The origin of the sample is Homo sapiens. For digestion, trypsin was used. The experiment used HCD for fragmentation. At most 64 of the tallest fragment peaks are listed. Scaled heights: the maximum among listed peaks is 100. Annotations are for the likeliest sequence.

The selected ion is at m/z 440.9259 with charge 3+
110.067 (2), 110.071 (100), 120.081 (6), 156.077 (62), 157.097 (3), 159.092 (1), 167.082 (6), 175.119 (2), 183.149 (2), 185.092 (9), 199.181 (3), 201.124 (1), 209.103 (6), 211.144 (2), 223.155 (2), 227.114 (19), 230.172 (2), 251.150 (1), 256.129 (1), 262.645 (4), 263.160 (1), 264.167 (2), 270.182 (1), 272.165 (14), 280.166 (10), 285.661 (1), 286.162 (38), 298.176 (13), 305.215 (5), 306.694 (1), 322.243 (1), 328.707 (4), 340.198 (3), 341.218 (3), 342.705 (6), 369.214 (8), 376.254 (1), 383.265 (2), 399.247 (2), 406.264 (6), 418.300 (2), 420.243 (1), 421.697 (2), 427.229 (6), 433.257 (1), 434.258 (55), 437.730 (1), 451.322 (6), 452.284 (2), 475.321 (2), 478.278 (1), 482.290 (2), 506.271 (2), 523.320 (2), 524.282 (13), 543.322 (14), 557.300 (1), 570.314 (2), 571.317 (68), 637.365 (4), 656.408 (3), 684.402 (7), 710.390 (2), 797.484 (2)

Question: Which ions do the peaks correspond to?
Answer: {"y1 +H": 156.077, "y2 +A": 227.114, "y3 +L": 340.198, "y4 +S": 427.229, "y5 +P": 524.282, "y5++": 262.645, "y6 +L": 637.365, "b1 +[+304.2071]-E": 434.258, "b2 +H": 571.317, "b2++": 286.162, "b3 +I": 684.402, "b3++": 342.705, "b4 +L": 797.484, "b4++": 399.247, "y2-H2O": 209.103, "y5-H2O": 506.271, "a1": 406.264, "a2": 543.322, "a3": 656.408, "internal PS-CO": 157.097, "internal PS-H2O": 167.082, "internal LP-CO": 183.149, "internal PS": 185.092, "internal SL": 201.124, "internal LP": 211.144, "internal HI-CO": 223.155, "internal HI": 251.150, "internal LPS-H2O": 280.166, "internal LPS": 298.176, "internal PSLA": 369.214, "Imm-H": 110.071, "cleaved tag": 305.215}

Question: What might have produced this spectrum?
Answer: [+304.2071]-EHILPSLAH
Certainty: 99%

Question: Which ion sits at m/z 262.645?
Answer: The ion observed at m/z 262.645 is y5++. It represents the last 5 residues (PSLAH), charge 2+.